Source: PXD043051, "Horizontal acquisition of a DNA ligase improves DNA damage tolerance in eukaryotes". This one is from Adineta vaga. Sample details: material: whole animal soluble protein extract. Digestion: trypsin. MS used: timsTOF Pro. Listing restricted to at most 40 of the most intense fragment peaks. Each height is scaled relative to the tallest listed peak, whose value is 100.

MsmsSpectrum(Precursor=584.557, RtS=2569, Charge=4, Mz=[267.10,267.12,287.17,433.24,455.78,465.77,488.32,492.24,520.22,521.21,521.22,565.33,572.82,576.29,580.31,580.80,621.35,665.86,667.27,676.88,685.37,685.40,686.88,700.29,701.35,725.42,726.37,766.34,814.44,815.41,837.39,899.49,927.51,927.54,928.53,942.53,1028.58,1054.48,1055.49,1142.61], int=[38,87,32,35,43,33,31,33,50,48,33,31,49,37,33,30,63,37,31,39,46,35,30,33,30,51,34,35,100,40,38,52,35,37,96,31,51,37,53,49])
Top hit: KMYDVEAEKVNTLIRPDGEK
Confidence in the match: 99%
Formula: C101H167N27O34S | Calculated monoisotopic mass: 2334.1889 Da | Cleavages seen: 10 of 19 | Residues whose order the peaks leave open: K1-D4, V5-E6, R15-K20
Interpreted peaks:
520.22,b4-H2O
521.21,b4-NH3
580.31,precursor-NH3++++
621.35,y11++
676.88,y12-NH3++
685.40,y12++
701.35,y6
766.34,b6
814.44,y7
837.39,b7
899.49,y16++
927.54,y8
1028.58,y9
1142.61,y10